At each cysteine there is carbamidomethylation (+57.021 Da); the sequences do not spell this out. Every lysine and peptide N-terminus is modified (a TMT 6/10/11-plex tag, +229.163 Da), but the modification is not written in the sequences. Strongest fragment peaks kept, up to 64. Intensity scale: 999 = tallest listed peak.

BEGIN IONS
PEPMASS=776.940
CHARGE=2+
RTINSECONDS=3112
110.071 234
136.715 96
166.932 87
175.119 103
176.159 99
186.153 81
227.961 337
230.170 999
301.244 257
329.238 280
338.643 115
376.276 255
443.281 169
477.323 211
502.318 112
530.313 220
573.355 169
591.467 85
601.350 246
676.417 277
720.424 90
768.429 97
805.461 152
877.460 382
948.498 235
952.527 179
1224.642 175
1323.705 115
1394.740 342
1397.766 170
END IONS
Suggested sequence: VNSAFEAQTK
Est. probability: 0.99
PTMs: only the fixed ones | Monoisotopic mass: 1551.8663 Da | Intensity explained: 69% | Protein's organism: Drosophila melanogaster
Labelled peaks: 376.28 y1, 477.32 y2, 676.42 y4, 805.46 y5, 952.53 y6, 1224.64 y9, 329.24 b1, 443.28 b2, 530.31 b3, 601.35 b4, 877.46 b6, 948.50 b7, 301.24 a1, 502.32 a3, 573.36 a4, 768.43 parent-NH3²⁺, 230.17 intact tag

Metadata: The sample originates from Drosophila melanogaster. Recorded for this sample: material: embryos; time: 18-24 h after egg laying; extract: anti-HA immunoprecipitation; mixed conditions: BRWD3-HA IP and Oregon-R control IP, 3 replicates each. Digested with trypsin. MS/MS on Orbitrap Fusion, fragmentation by HCD.